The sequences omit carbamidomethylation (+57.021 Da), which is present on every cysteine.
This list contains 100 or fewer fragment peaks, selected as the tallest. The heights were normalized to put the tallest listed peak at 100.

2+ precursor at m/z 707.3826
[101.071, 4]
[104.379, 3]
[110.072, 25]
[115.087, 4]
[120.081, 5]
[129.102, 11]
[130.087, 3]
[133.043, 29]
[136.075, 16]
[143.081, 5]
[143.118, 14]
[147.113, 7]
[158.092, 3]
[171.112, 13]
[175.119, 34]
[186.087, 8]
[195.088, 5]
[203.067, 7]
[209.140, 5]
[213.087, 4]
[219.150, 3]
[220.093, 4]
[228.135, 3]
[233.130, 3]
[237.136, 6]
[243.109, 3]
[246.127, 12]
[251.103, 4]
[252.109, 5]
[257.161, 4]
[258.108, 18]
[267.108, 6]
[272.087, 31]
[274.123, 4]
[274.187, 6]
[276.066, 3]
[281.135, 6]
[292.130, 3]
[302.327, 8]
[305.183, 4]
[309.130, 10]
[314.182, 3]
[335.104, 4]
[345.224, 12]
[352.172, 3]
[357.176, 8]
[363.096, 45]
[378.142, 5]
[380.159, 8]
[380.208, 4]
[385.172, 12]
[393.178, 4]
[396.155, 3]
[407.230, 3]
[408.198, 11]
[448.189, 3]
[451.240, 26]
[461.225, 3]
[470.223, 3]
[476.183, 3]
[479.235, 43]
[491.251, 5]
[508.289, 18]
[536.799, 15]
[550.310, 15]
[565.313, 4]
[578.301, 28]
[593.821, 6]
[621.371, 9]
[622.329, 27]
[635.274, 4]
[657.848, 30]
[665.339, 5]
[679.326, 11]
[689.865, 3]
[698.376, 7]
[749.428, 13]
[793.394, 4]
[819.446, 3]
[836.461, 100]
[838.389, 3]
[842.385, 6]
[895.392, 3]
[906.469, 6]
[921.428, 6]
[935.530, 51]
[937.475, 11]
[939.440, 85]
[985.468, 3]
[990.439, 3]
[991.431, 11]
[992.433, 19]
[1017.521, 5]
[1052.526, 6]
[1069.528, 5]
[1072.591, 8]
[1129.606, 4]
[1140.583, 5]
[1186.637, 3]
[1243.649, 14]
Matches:
1) VAGGGHVSQIYAVR [high, 99%]
Chemical formula: C62H100N20O18 | Theoretical neutral mass: 1412.7524 Da | Precursor error: -1.3 ppm | Share of listed intensity explained: 57% | Bond coverage: 13 of 13 | From protein: SSU ribosomal protein S9P/S16 (QR46_0337, A0A132NZX8) | Protein positions: 128-141 | Order taken from the database: none
Labelled peaks:
101.071 → imm. Q
110.072 → imm. H
136.075 → imm. Y
143.118 → a2
158.092 → y1-NH3
171.112 → b2
175.119 → y1
186.087 → AGG internal
195.088 → GH internal
209.140 → HV-CO internal
228.135 → b3
237.136 → HV internal
243.109 → AGGG internal
252.109 → GGH internal
257.161 → y2-NH3
274.187 → y2
309.130 → GGGH internal
345.224 → y3
451.240 → a6
461.225 → b6-H2O
479.235 → b6
508.289 → y4
536.799 → y9++
550.310 → a7
565.313 → y10++
578.301 → b7
593.821 → y11++
621.371 → y5
622.329 → y12++
657.848 → y13++
665.339 → b8
698.376 → parent-H2O++
749.428 → y6
793.394 → b9
819.446 → y7-NH3
836.461 → y7
906.469 → b10
935.530 → y8
1052.526 → b11-NH3
1069.528 → b11
1072.591 → y9
1129.606 → y10
1140.583 → b12
1186.637 → y11
1243.649 → y12
Another precursor seems to contribute: SDCLPYTSGETGK, 2+, precursor 707.81. Ions: y1 147.113, b2 203.067, y3 305.183, b3 363.096, b4 476.183, y7 679.326, y8 842.385, y9 939.440

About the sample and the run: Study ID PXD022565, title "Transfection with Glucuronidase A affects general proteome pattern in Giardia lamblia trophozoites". The sample comes from Giardia duodenalis assemblage B. Conditions of this sample: strain: WBC6; material: trophozoites; genotype: wild type (untransfected); medium: modified TYI-S-33. Digestion: trypsin. Mass spectrometer: Q Exactive HF. Fragmentation method: HCD.